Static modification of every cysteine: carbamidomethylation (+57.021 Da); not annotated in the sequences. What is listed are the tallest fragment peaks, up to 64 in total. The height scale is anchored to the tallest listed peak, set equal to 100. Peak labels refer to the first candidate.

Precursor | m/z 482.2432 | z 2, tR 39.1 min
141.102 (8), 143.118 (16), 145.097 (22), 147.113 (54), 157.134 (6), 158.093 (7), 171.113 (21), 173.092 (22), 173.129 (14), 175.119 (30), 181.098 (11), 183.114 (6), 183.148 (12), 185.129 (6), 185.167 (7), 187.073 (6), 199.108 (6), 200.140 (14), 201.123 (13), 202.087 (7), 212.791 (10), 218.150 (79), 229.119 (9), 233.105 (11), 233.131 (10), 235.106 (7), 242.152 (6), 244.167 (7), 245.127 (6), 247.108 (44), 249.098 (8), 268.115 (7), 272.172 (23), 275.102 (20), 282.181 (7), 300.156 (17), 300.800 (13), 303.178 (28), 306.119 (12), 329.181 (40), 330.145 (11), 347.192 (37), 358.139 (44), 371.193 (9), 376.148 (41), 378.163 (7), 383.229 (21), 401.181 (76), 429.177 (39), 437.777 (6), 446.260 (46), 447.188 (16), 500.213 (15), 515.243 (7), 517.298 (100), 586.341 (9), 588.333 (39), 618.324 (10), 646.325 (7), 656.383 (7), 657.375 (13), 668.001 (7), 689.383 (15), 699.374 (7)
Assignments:
y1 +K: 147.11
y2 +A: 218.15
y3 +E: 347.19
y4 +V: 446.26
y5 +A: 517.30
y6 +A: 588.33
y7 +T: 689.38
b2 +[-18.0106]-EY: 275.10
b3 +T: 376.15
b4 +A: 447.19
y2-H2O: 200.14
y2-NH3: 201.12
y3-H2O: 329.18
b3-H2O: 358.14
b4-H2O: 429.18
b5-H2O: 500.21
a2: 247.11
internal-AV-CO: 143.12
internal-TA-CO: 145.10
internal-AV: 171.11
internal-TA: 173.09
internal-VE: 229.12
internal-AVE: 300.16
internal-AAVE: 371.19
Best candidate: [-18.0106]-EYTAAVEAK
Confidence in the match: medium, 75%
Close rivals: other - very low, 25%
Measured neutral mass: 962.472 Da

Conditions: Taxonomy: Rattus norvegicus. Experimental condition: strain: Sprague-Dawley; material: liver; treatment: none (standard diet alone); dose: 0 mg/kg body weight; medium: standard diet; time: 12 weeks. Protease used: trypsin. Recorded with HCD fragmentation (instrument: Q Exactive).